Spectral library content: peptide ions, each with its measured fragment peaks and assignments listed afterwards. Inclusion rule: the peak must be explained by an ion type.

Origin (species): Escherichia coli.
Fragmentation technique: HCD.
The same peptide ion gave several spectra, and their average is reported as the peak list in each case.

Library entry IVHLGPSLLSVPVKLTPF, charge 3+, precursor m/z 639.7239
- 185.166 ... 268 = a2
- 213.161 ... 308 = b2
- 263.141 ... 1000 = y2
- 350.221 ... 360 = b3
- 401.250 ... 495 = y7^2+
- 463.305 ... 193 = b4
- 520.327 ... 201 = b5
- 704.417 ... 330 = b7
- 799.489 ... 310 = b8-H2O
- 801.494 ... 803 = y7
- 817.503 ... 547 = b8
- 930.582 ... 184 = b9
- 999.607 ... 772 = b10-H2O
- 1017.617 ... 217 = b10
Confidence: high

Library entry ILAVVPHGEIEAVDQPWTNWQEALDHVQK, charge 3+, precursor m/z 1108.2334
- 256.144 ... 218 = internal PW-CO
- 258.145 ... 185 = y2-NH3
- 275.172 ... 199 = y2
- 284.139 ... 236 = internal PW
- 284.197 ... 304 = internal LAV
- 298.212 ... 1000 = b3
- 369.286 ... 406 = a4
- 383.266 ... 448 = internal LAVV
- 397.281 ... 787 = b4
- 496.349 ... 224 = b5
- 511.300 ... 587 = y4
- 626.326 ... 331 = y5
- 663.312 ... 205 = internal PHGEIE
- 739.404 ... 252 = y6
- 810.446 ... 412 = y7
- 867.919 ... 235 = y14-NH3^2+
- 876.429 ... 682 = y14^2+
- 931.447 ... 218 = y15-H2O^2+
- 1047.523 ... 239 = y17^2+
- 1050.517 ... 312 = y9-NH3
- 1067.550 ... 433 = y9
- 1102.540 ... 313 = parent-NH3^3+
- 1158.633 ... 263 = b11
- 1195.571 ... 259 = y20-NH3^2+
- 1229.701 ... 716 = b12
- 1253.626 ... 483 = y10
- 1328.742 ... 326 = b13
- 1367.667 ... 610 = y11
- 1405.667 ... 338 = y24-NH3^2+
- 1414.187 ... 613 = y24^2+
- 1443.778 ... 541 = b14
- 1571.847 ... 884 = b15
- 1751.852 ... 678 = y14
Confidence: high

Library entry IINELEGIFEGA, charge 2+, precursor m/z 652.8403
- 102.055 ... 265 = Imm-E
- 120.081 ... 1000 = Imm-F
- 129.066 ... 44 = y2-H2O
- 143.118 ... 212 = internal GI-CO
- 147.076 ... 656 = y2
- 169.061 ... 114 = internal EG-H2O
- 171.113 ... 68 = internal GI
- 187.071 ... 86 = internal EG
- 199.180 ... 214 = a2
- 227.175 ... 131 = b2
- 228.133 ... 71 = internal IN
- 244.093 ... 169 = internal NE
- 249.123 ... 338 = internal FE-CO
- 258.108 ... 256 = y3-H2O
- 276.118 ... 66 = y3
- 277.118 ... 650 = internal FE
- 318.178 ... 71 = internal GIF
- 334.141 ... 115 = internal FEG
- 341.219 ... 84 = b3
- 405.175 ... 71 = y4-H2O
- 413.242 ... 61 = internal LEGI
- 423.186 ... 124 = y4
- 470.261 ... 214 = b4
- 486.218 ... 87 = internal NELE
- 555.350 ... 29 = a5
- 583.341 ... 65 = b5
- 712.387 ... 30 = b6
- 741.414 ... 41 = a7
- 752.383 ... 120 = b7-NH3
- 769.407 ... 219 = b7
- 865.469 ... 39 = b8-NH3
- 882.490 ... 57 = b8
Confidence: high

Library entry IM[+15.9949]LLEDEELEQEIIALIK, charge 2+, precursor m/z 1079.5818
- 101.071 ... 38 = Imm-Q
- 102.055 ... 44 = Imm-E
- 129.102 ... 87 = y1-H2O
- 130.087 ... 51 = y1-NH3
- 147.113 ... 136 = y1
- 197.129 ... 146 = b2-CH4SO
- 233.132 ... 117 = a2
- 241.082 ... 52 = internal EE-H2O
- 259.093 ... 61 = internal EE
- 260.197 ... 141 = y2
- 261.127 ... 1000 = b2
- 310.213 ... 97 = b3-CH4SO
- 369.141 ... 54 = internal EQE-H2O
- 373.282 ... 69 = y3
- 374.211 ... 544 = b3
- 387.152 ... 72 = internal EQE
- 427.259 ... 46 = internal EIIA
- 444.319 ... 163 = y4
- 459.301 ... 38 = a4
- 487.297 ... 40 = b4
- 503.163 ... 55 = internal EDEE
- 503.255 ... 42 = internal M[+15.9949]LLE
- 557.404 ... 104 = y5
- 670.488 ... 49 = y6
Confidence: high